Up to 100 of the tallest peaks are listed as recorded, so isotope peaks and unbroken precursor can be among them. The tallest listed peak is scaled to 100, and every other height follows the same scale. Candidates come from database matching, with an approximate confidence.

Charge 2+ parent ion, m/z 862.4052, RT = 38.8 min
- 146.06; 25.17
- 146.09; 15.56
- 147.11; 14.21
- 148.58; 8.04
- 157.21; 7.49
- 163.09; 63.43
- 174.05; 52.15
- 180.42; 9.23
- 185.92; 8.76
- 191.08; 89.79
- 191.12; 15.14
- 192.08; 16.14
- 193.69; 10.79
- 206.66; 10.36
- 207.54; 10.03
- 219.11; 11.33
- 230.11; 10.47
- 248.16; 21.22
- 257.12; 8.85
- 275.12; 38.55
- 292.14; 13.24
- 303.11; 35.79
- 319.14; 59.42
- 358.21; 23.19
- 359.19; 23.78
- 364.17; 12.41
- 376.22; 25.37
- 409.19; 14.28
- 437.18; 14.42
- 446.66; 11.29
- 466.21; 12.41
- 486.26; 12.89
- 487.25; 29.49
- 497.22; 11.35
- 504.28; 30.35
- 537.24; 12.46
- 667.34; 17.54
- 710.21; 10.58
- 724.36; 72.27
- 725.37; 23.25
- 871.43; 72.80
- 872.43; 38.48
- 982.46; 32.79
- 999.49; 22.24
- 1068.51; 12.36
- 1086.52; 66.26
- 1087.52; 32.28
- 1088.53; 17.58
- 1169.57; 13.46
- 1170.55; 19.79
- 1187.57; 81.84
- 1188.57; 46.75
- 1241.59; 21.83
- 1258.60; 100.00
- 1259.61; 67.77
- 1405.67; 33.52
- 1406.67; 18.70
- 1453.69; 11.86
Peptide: GAW(+3.99)FATSQFGYQQTK, probable, 85%
Mods: oxidation to kynurenine on W3
Molecular formula: C79H110N20O24
Monoisotopic mass: 1722.8002 Da
Share of listed intensity explained: 67%
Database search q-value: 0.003
Organism: Flavobacterium johnsoniae
Observed mass: 1722.796 Da
Fragment matches:
  147.11 y1
  248.16 y2
  376.22 y3
  504.28 y4
  667.34 y5
  724.36 y6
  871.43 y7
  999.49 y8
  1086.52 y9
  1187.57 y10
  1258.60 y11
  1405.67 y12
  319.14 b3
  466.21 b4
  537.24 b5
  358.21 y3-H2O
  359.19 y3-NH3
  486.26 y4-H2O
  487.25 y4-NH3
  1068.51 y9-H2O
  1169.57 y10-H2O
  1170.55 y10-NH3
  191.12 int. FA-CO
  219.11 int. FA
  230.11 int. QT
  257.12 int. QQ
  409.19 int. AW(+3.99)F
  725.37 y6 13C
  872.43 y7 13C
  1087.52 y9 13C
  1088.53 y9 13C2
  1188.57 y10 13C
  1259.61 y11 13C
  1406.67 y12 13C

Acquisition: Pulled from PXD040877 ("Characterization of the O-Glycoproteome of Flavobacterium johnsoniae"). The sample originates from Flavobacterium johnsoniae UW101. Sample conditions: strain: UW101; extract: SDS-PAGE gel bands, trypsin digest. Peptides were produced with trypsin as the protease. Spectra from Orbitrap Fusion Lumos.